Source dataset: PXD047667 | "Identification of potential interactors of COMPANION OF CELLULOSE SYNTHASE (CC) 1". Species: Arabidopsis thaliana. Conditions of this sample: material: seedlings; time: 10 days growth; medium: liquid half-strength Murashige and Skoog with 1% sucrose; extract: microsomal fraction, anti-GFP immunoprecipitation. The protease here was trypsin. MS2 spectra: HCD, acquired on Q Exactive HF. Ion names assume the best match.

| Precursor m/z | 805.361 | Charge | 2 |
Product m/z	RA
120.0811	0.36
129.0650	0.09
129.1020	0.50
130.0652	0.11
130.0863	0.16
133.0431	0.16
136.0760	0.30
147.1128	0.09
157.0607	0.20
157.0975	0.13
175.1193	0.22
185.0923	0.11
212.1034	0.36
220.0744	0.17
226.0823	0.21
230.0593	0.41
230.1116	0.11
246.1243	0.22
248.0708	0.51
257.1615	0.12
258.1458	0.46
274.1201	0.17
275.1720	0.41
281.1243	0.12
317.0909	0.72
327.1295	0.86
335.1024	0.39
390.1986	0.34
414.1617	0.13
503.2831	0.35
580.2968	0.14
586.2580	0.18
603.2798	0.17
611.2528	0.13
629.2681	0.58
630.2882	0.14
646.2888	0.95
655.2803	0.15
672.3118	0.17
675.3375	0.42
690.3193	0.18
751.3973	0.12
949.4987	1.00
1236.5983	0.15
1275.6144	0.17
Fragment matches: 120.08 imm. F, 129.10 y1-H2O, 130.09 y1-NH3, 133.04 a1, 147.11 y1, 157.10 int. SP-CO, 185.09 int. SP, 212.10 int. PN, 220.07 a2, 230.06 b2-H2O, 248.07 b2, 257.16 y2-H2O, 258.15 y2-NH3, 275.17 y2, 317.09 b3-H2O, 327.13 int. PND, 335.10 b3, 390.20 y3, 414.16 int. SPND, 503.28 y4, 675.34 int. PTTFLD, 751.40 y6, 949.50 y8, 1275.61 y11
Ranking:
1) C(cam)SSPNDPTTFLDQK - 0.99
Share of listed intensity explained: 64% | Stretches of unproven order: C1-S2, P4-D6, P7-T8, T9-F10